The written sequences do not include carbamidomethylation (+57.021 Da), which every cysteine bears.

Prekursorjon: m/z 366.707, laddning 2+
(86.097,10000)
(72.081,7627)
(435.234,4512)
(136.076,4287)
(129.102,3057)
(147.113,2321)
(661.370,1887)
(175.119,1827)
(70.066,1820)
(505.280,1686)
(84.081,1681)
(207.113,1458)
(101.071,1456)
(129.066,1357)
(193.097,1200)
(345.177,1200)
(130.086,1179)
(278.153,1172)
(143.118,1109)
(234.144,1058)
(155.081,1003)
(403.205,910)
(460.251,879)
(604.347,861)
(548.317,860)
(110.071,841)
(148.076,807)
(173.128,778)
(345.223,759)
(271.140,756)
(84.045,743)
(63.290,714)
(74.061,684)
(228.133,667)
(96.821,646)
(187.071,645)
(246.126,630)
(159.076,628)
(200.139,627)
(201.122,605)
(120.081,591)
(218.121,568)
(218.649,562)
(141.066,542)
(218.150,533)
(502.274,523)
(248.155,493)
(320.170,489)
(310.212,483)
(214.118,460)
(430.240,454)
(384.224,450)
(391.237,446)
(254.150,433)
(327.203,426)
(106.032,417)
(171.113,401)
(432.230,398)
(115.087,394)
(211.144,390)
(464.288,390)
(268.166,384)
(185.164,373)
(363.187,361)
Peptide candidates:
1) AGVNLMK (prob. 99%)
Modifications: none
Explained intensity: 49%
Bonds covered: 6 of 6
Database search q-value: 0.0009
Termini: one end was not made by the enzyme
Residues whose order the peaks leave open: none
Explained peaks: 147.113 is y1; 278.153 is y2; 391.237 is y3; 505.280 is y4; 604.347 is y5; 661.370 is y6; 129.066 is b2; 228.133 is b3; 129.102 is y1-H2O; 130.086 is y1-NH3; 101.071 is a2; 200.139 is a3; 214.118 is internal VN; 271.140 is internal GVN; 327.203 is internal VNL; 384.224 is internal GVNL; 72.081 is immonium V; 84.081 is immonium K-NH3; 86.097 is immonium L/I

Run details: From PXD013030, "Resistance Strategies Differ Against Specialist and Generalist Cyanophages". Conditions of this sample: organism: Synechococcus; treatment: cyanophage infection. Digestion was done with trypsin. Peptides were fragmented with HCD and the spectra were recorded on Q Exactive.